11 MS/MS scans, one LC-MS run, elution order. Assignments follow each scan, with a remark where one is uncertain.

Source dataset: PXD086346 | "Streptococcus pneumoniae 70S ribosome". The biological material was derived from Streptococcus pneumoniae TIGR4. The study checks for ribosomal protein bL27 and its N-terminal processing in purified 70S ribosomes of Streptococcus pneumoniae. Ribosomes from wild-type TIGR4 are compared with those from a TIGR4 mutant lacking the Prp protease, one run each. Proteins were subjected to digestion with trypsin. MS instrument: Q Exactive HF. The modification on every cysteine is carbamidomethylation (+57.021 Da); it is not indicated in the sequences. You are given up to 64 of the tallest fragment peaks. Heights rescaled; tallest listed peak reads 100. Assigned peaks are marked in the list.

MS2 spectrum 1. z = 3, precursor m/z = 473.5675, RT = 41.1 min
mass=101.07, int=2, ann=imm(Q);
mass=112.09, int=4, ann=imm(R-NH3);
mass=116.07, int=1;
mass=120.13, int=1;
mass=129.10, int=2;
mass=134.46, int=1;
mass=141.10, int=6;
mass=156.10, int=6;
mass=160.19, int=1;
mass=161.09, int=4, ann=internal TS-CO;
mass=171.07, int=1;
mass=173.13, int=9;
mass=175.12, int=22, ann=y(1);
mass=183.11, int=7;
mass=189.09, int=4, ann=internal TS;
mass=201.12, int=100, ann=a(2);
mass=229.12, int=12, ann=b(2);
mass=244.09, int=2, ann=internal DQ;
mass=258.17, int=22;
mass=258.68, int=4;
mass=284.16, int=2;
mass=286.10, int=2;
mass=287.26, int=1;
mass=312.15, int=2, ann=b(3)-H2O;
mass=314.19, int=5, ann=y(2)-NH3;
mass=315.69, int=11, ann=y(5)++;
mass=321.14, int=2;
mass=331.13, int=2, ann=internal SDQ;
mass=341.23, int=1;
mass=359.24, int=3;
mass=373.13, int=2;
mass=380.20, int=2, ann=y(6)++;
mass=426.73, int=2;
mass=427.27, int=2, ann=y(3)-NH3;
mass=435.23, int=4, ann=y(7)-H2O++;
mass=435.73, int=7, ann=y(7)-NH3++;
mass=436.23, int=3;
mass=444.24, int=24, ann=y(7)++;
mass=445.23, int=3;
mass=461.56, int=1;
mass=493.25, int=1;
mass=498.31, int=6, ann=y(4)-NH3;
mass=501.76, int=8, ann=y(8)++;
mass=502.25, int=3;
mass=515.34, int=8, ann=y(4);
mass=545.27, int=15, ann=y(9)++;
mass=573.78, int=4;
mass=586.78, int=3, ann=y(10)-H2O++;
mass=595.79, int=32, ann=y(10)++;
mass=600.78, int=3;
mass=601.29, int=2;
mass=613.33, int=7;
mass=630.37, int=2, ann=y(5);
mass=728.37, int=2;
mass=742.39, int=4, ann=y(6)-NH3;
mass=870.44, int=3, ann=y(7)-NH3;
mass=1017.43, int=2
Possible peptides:
#1 DLTSDQEDAIRR 99%
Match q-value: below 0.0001
From protein: Small ribosomal subunit protein uS13 (rpsM, P66392)

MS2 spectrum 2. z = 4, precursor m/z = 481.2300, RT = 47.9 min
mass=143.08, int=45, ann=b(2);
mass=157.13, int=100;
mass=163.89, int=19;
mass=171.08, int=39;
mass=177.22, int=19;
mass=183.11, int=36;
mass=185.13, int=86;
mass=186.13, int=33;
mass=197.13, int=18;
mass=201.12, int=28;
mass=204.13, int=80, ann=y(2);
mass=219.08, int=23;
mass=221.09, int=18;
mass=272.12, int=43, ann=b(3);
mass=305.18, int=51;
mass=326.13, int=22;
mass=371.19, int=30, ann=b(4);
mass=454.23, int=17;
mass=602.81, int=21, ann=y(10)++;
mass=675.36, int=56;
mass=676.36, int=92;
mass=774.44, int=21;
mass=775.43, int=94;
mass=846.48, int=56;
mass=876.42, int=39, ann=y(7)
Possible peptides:
#1 AAEVDMTSQLHDKYEGK 90%
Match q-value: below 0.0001
From protein: Penicillin-binding protein 2a (pbp2a, Q8DNB6)

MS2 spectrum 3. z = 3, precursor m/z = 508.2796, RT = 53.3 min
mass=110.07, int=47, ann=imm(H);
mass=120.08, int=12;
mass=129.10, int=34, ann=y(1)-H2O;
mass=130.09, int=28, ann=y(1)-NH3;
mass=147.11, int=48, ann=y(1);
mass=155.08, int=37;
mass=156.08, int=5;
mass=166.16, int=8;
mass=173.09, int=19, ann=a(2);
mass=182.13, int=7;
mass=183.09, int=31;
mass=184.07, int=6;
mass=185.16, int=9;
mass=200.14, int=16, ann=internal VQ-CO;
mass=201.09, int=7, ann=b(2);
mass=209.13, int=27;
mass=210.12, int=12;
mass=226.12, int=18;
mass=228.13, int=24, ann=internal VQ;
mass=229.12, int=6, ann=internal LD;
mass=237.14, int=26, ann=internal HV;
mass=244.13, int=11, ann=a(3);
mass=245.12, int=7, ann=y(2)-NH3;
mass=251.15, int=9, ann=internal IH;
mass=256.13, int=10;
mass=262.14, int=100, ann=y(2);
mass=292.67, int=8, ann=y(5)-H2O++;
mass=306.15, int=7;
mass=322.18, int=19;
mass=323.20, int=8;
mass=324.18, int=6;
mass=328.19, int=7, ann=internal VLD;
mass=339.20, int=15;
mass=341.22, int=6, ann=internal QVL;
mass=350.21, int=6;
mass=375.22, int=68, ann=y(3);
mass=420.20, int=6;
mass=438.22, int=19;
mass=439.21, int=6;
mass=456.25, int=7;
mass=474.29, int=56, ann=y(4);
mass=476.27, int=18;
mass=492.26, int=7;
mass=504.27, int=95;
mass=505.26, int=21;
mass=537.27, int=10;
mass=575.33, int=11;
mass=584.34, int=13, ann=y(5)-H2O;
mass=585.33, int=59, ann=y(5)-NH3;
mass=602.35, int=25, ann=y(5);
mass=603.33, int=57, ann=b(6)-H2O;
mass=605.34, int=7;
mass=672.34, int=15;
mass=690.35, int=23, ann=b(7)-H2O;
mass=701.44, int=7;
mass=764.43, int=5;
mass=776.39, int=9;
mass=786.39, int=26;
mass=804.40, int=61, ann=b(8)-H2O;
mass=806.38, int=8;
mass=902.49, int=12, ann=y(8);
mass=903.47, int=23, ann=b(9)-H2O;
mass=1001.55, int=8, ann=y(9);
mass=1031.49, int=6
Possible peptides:
#1 EAAIHVSNVQVLDK 99%
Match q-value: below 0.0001
From protein: Large ribosomal subunit protein uL24 (rplX, P60629)

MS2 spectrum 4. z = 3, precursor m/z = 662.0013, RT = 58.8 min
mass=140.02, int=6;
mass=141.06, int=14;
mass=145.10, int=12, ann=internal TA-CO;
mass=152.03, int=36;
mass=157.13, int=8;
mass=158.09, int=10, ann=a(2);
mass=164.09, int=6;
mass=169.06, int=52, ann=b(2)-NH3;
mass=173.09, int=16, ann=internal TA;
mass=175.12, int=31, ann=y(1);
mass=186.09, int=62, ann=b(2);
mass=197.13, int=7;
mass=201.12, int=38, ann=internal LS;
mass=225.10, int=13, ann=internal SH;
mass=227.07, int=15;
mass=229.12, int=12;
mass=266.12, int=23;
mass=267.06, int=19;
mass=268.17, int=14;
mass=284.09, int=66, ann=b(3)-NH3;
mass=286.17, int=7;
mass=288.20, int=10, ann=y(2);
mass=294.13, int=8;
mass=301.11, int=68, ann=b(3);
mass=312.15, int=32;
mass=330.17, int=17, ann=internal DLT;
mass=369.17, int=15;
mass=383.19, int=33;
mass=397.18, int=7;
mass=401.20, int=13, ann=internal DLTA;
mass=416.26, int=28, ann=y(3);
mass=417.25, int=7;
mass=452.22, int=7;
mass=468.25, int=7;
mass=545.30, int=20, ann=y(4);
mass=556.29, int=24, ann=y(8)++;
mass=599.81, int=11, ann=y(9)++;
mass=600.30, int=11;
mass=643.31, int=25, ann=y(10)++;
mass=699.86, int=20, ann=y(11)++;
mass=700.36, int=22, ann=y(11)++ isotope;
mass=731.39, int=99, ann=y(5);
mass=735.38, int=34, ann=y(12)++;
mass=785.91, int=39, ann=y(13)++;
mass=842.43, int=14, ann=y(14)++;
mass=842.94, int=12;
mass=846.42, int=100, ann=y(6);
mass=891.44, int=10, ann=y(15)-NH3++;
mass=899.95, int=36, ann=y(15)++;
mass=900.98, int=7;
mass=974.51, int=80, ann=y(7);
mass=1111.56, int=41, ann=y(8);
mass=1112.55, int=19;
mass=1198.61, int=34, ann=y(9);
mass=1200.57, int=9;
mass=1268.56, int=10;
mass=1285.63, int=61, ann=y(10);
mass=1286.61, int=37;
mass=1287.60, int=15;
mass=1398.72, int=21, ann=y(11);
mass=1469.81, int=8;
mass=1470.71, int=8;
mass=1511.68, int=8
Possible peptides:
#1 GQDLTALSSHKDWEQIR 99%
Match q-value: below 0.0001
From protein: Oligopeptide transport ATP-binding protein AmiE (amiE, P0A2U8)

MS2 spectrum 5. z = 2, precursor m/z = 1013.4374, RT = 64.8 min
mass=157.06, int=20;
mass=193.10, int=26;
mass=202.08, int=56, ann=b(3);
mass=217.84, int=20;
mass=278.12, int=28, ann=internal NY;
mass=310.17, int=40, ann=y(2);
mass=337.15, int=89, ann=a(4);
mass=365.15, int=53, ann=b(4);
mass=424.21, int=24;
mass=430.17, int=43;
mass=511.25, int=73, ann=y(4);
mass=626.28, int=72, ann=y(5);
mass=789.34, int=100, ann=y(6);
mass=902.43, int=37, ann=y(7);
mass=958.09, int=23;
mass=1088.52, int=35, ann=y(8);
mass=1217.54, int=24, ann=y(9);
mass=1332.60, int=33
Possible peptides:
#1 SGGYMAQNEWIYDSNYK 99%
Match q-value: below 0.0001
From protein: Lysozyme (lytC, A0A0H2XFA2)

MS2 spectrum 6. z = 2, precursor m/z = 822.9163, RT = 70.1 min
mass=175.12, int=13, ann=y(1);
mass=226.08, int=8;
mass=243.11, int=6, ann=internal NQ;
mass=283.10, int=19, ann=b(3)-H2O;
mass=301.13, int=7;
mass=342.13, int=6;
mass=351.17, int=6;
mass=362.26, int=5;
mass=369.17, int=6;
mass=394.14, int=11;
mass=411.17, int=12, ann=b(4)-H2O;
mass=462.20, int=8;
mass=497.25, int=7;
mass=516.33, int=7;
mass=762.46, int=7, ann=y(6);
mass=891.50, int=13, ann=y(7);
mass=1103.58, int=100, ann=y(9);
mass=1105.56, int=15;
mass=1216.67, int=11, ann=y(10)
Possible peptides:
#1 EGNQLPDEFVVIER 90%
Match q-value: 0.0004
From protein: Pneumolysin (ply, P0C2J9)

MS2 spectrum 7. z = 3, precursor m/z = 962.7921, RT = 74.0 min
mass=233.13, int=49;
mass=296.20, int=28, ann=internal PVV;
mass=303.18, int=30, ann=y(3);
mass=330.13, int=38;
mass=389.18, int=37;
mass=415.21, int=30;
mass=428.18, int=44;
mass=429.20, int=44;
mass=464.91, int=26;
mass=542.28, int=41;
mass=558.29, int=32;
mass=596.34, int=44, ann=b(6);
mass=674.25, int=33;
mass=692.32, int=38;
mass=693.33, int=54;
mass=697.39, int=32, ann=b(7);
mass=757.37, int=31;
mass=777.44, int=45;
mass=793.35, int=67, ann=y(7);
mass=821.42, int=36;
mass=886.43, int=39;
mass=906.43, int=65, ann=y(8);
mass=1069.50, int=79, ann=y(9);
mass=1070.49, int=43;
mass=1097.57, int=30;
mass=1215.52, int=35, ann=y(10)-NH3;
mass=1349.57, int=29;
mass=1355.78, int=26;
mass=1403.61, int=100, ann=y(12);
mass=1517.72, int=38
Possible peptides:
#1 DGKPVVTPSQDM[Oxidation]VLGNYYLTMEEAGR 90%
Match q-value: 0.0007
From protein: DNA-directed RNA polymerase subunit beta' (rpoC, Q97NQ8)

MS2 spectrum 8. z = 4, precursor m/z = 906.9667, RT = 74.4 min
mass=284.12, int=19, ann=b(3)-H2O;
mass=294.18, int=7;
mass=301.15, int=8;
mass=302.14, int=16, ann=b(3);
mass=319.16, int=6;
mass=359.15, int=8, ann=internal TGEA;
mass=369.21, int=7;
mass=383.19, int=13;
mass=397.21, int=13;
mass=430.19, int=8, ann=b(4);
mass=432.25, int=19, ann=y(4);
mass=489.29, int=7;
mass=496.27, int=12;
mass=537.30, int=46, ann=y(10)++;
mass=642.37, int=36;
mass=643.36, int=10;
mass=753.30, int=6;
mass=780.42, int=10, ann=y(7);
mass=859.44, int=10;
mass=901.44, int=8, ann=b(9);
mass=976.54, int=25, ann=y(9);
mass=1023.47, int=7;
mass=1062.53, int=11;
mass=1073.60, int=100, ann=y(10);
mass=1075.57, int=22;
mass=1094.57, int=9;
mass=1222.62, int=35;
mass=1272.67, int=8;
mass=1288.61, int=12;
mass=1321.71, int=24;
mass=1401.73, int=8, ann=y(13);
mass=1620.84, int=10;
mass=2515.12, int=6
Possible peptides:
#1 TEAQTGEAIFSNIKPGTYTLTEAQPPVGYKPSTK 60%

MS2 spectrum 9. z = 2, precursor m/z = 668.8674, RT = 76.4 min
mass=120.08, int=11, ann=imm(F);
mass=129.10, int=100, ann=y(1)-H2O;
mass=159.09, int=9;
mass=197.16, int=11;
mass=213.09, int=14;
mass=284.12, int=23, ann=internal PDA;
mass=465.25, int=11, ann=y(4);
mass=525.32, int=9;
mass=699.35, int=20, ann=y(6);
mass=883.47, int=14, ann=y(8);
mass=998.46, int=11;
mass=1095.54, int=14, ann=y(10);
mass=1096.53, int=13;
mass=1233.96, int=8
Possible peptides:
#1 KLPDALSFFNGK 90%
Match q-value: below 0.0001
From protein: PTS system glucose-specific EIICBA component (exp5, P35595)

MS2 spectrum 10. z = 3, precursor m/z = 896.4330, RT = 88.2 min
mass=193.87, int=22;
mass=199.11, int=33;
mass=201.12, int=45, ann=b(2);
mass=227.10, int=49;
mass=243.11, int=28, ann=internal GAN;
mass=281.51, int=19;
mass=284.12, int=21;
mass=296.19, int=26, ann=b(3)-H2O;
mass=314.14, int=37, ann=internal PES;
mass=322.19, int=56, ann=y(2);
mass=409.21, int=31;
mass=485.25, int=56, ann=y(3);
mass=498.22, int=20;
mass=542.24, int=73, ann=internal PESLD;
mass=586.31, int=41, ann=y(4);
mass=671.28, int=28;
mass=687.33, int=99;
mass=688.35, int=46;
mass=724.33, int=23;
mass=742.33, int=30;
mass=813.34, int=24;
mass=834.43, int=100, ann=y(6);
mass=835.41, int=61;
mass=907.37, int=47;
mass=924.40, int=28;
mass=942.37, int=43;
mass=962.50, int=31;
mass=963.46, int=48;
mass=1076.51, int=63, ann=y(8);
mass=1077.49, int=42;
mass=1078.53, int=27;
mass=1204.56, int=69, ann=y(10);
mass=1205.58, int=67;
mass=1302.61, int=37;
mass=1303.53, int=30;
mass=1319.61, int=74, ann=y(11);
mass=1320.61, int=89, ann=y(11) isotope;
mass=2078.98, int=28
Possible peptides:
#1 ISIPESLDEAAEIDGANQFTTYFR 90%
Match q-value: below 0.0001
From protein: Sugar ABC transporter, permease protein (rafG, A0A0H2URL2)

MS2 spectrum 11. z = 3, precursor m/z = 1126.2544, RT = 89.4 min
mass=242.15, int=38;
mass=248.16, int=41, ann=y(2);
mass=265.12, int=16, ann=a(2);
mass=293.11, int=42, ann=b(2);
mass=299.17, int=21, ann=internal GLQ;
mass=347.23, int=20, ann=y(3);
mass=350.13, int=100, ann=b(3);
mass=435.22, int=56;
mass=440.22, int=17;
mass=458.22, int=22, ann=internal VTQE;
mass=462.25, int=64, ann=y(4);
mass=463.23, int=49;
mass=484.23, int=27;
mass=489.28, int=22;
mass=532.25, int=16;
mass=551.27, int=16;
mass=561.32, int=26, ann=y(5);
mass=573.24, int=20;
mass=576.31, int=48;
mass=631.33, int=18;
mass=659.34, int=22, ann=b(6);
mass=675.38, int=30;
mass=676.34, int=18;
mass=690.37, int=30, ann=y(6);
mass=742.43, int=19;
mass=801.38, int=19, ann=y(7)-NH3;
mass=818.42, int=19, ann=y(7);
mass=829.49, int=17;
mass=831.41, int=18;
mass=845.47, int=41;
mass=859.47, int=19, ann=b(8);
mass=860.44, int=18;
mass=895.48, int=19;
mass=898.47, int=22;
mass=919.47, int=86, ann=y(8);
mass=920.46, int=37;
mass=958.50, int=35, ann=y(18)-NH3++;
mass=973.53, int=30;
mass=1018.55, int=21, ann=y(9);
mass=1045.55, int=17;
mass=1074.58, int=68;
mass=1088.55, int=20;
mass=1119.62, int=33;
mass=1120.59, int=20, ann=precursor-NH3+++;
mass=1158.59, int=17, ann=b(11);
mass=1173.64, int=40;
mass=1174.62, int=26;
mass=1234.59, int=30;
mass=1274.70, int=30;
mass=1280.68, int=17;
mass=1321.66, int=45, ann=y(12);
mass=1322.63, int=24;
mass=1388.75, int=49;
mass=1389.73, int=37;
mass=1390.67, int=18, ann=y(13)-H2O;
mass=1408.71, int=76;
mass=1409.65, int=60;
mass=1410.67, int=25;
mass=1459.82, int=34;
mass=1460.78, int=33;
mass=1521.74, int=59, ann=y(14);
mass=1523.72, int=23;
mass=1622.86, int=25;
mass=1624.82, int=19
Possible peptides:
#1 YEGLPVSLVEAQASGLQILSSDTVTQEVDVTK 90%
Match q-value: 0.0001
From protein: Capsular polysaccharide biosynthesis protein Cps4H (cps4H, A0A0H2UNF4)